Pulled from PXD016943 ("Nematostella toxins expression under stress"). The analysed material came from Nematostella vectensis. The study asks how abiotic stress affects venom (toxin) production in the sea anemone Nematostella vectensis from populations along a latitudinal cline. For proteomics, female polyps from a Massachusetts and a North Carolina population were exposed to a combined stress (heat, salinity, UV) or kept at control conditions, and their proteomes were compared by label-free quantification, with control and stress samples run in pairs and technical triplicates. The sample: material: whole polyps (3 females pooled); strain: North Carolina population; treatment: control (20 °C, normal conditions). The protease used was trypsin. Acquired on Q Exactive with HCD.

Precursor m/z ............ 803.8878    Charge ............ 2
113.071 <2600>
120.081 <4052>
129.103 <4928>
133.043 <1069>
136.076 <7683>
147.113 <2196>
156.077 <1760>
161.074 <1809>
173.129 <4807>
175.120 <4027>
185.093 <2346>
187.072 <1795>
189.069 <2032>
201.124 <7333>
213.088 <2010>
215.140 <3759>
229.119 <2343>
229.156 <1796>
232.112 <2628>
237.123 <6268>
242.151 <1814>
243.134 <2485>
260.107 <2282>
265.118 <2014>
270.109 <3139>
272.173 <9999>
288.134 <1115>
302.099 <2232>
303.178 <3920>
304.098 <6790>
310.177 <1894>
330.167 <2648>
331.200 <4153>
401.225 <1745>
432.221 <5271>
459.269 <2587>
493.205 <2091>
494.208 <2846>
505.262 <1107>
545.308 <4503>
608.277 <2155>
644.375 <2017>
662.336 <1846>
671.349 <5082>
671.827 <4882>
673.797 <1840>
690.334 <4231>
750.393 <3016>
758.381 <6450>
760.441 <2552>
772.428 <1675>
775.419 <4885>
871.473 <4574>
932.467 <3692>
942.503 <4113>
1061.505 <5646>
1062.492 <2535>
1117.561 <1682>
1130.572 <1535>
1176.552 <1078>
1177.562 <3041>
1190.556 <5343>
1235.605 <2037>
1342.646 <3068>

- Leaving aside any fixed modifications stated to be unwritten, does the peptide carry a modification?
  No modification to report.

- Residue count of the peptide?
  15 amino acid residues.

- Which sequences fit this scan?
  - TYPDGMALSPDGVQR	99%

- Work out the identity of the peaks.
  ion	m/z
imm(Y)	136.08
y1	175.12
a2	237.12
int GMA	260.11
b2	265.12
int PDG	270.11
y2	303.18
y4	459.27
y6	671.35
y13(2+)	671.83
y7	758.38
y8	871.47
y9	942.50
y11	1130.57
y13	1342.65
Further peaks fit a co-eluting peptide: GMDLEEC(+57.02)QVIEQR (2+, m/z 803.87): b2 189.07, b3 304.10, y3 432.22, y4 545.31, y5 644.38, y6 772.43, y7 932.47, y8 1061.51, y9 1190.56